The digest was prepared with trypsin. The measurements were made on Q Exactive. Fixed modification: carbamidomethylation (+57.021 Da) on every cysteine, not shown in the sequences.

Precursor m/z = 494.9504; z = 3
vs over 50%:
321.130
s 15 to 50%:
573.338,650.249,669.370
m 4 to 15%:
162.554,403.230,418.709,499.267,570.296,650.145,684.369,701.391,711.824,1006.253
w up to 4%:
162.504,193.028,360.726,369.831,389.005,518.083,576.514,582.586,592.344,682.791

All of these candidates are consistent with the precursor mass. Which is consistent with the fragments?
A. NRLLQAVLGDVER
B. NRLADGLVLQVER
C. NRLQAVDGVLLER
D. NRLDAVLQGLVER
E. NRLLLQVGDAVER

(D)
Matches (b and y ions) = 1 for A, 2 for B, 0 for C, 6 for D and 1 for E.

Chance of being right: 99%
Annotation: y3 403.230 | y5 573.338 | y6 701.391 | b4 499.267 | b5 570.296 | b6 669.370 | y6-NH3 684.369